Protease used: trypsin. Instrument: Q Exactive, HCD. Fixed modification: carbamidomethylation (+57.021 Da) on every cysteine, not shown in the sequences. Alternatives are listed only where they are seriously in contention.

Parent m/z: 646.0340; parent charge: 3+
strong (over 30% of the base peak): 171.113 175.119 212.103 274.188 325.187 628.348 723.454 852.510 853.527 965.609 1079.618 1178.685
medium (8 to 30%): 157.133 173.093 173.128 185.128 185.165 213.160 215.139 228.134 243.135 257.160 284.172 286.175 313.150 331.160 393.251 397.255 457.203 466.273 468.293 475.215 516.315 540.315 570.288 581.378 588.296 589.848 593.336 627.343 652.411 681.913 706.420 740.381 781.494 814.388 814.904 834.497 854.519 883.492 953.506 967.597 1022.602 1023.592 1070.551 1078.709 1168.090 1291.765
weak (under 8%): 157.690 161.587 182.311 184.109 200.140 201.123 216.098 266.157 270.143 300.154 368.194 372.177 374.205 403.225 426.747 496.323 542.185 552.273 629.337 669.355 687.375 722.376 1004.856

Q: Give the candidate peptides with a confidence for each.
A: GLGSSATAIVGGIEAALALHK
Assignment confidence: 99%

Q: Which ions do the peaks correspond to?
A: {"1079.618": "y11", "1178.685": "y12", "171.113": "b2", "723.454": "y7", "284.172": "y2", "1022.602": "y10", "228.134": "b3", "652.411": "y6", "1291.765": "y13", "185.128": "int AI", "468.293": "y4", "589.848": "y12 2+", "581.378": "y5", "397.255": "y3", "185.165": "int IV-CO", "213.160": "int IV", "157.133": "int AI-CO", "883.492": "y19 2+", "286.175": "int TAI", "331.160": "int SATA", "173.093": "int AT", "215.139": "int IE-CO", "243.135": "int IE", "540.315": "y11 2+", "953.506": "b12-H2O", "706.420": "y7-NH3", "681.913": "y14 2+", "300.154": "int GIE", "200.140": "a3", "426.747": "y8 2+"}

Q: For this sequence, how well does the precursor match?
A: That is an error of +0.6 ppm, since the calculated m/z is 646.0336.

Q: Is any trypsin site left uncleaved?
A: None.